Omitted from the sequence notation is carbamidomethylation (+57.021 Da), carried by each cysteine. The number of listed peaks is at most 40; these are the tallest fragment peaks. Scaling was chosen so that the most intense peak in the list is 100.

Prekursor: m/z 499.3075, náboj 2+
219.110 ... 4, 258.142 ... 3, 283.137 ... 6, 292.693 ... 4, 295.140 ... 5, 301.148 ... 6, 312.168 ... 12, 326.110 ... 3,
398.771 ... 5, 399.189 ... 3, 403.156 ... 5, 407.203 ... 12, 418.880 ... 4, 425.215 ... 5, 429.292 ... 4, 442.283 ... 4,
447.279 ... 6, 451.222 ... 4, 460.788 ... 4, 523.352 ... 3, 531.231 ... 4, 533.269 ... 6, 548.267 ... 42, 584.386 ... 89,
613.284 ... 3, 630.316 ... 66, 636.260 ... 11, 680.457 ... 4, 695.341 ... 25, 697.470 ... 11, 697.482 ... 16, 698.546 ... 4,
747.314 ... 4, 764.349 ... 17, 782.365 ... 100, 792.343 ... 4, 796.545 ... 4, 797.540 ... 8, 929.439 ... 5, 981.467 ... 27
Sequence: NSVLPALKR
Confidence: strong, 95%
Modifications: none; Molecular formula: C44H80N14O12; Matched intensity: 24%; Cleavages seen: 4 of 8; From protein: Conserved hypothetical cytosolic protein (CCNA_01139, A0A0H3C6K4); Neutral mass: 996.600 Da; Cleavage: one end was not made by the enzyme
Labelled peaks:
| m/z | ion |
|---|---|
| 584.386 | y5 |
| 292.693 | y5++ |
| 697.470 | y6 |
| 796.545 | y7 |
| 398.771 | y7++ |
| 442.283 | y8++ |
| 301.148 | b3 |
| 680.457 | y6-NH3 |
| 283.137 | b3-H2O |

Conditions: Source species: Caulobacter vibrioides NA1000. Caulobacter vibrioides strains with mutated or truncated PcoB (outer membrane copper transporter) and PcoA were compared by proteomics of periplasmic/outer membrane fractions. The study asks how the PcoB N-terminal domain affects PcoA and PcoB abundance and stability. Sample details: strain: NA1000; medium: PYE. Proteolysis was carried out with trypsin. Source instrument: timsTOF Pro.